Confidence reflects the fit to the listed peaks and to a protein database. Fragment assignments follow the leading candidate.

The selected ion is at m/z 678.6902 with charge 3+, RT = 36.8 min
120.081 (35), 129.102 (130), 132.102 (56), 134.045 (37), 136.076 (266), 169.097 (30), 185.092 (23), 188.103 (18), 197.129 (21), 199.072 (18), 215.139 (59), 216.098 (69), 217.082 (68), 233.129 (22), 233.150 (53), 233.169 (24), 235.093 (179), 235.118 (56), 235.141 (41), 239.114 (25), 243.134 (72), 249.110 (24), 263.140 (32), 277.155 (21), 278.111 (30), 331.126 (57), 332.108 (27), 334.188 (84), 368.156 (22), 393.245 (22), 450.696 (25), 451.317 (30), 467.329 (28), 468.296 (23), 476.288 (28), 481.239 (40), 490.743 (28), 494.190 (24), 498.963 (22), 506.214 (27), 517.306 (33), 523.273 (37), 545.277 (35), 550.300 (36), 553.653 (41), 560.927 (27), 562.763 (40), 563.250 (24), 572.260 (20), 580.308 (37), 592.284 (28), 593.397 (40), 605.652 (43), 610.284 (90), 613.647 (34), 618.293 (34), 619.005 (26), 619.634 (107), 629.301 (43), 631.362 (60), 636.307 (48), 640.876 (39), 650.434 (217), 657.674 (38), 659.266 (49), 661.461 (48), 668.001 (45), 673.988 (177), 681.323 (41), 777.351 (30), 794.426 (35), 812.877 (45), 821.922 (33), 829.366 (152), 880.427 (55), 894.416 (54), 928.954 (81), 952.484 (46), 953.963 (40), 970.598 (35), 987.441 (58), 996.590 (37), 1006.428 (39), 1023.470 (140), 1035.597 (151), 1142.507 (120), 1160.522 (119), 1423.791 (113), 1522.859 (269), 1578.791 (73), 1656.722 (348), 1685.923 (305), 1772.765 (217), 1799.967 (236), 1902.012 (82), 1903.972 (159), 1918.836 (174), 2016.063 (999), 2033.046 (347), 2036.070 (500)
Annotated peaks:
mz,ion
134.05,y1
136.08,imm(Y)
215.14,a2
217.08,y2-H2O
235.09,y2
243.13,b2
331.13,y3-H2O
332.11,y3-NH3
368.16,internal ETH
481.24,b4
494.19,y4-H2O
610.28,b5
681.32,b6
952.48,y16-NH3++
1423.79,b12
1522.86,b13
1685.92,b14
1799.97,b15
Top candidate: IETHEAKPLKLYVYNTD
Posterior probability: 99%
Alternative assignments: -
Formula: C93H144N22O29
Calculated mass: 2033.0470 Da
Explained intensity: 23%
Bonds covered: 9 of 16
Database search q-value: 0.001
From protein: Golgi reassembly-stacking protein 2 (GORASP2, Q9H8Y8)
Species: Homo sapiens

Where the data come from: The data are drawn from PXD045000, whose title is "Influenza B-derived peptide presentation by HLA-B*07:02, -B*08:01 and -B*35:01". Sample from Homo sapiens. Sample details: strain: C1R.B*07:02; material: B-lymphoblastoid cells; genotype: transfected with HLA-B*07:02; treatment: uninfected; extract: HLA class I peptides immunopurified with W6/32 antibody; fraction: pool 7. The peptides went into the measurement without being digested by a protease. Analysis was carried out on Q Exactive.